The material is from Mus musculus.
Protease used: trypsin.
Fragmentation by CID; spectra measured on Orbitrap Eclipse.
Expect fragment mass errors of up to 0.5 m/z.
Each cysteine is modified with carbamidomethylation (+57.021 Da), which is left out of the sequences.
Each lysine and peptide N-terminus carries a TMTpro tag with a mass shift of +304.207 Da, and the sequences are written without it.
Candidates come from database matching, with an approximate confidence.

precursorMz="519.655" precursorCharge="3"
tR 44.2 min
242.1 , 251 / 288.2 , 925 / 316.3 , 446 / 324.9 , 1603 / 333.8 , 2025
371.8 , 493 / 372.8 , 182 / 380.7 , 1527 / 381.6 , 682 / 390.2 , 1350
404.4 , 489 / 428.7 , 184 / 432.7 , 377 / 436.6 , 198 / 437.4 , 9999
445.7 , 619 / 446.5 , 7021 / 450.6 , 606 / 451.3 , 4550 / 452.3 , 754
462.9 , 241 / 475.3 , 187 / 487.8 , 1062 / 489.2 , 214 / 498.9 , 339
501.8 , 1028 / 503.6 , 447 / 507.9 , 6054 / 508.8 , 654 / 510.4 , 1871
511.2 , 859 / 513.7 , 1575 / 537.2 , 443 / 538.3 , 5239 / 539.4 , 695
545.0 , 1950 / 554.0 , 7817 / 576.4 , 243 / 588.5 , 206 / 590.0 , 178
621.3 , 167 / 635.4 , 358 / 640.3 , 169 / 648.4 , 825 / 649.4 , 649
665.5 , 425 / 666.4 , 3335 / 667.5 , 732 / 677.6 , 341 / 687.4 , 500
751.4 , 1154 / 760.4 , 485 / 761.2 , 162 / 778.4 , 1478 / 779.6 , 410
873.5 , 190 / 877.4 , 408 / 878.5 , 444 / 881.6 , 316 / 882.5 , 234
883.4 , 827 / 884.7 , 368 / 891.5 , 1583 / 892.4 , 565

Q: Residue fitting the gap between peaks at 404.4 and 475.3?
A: gap=70.9; residue=alanine (A); residue mass=71.0

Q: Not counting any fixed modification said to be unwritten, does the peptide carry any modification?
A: The answer is no.

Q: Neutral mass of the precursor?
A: 1555.943 Da; that is (m/z − 1.00728) times 3.

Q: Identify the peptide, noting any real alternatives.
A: VATTTIQSK
Reliability: 99%

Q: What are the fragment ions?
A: b6-H2O^2+ 437.4, b8^2+ 554.0, b6^2+ 446.5, y2 538.3, y1 451.3, y3 666.4, y3^2+ 333.8, b8-H2O^2+ 545.0, b7^2+ 510.4, b6 891.5, precursor-H2O^3+ 513.7, b5-H2O^2+ 380.7, b5 778.4, y4^2+ or b5^2+ 390.2, b7-H2O^2+ or b7-NH3^2+ 501.8, y3-H2O 648.4, y1 M+1 452.3, y3 M+1 667.5, y2 M+1 539.4, b6 M+1 892.4, b1 404.4, b5-H2O 760.4, b3 576.4, b2 475.3, b5-H2O M+1 761.2

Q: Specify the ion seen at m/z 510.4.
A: mz=510.4; ion=b7^2+; description=the first 7 residues (VATTTIQ), charge 2+

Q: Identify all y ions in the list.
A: y1, y2 and y3.

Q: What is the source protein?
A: Inter-alpha-trypsin inhibitor heavy chain H2 (Itih2, Q61703), residues 85 to 93.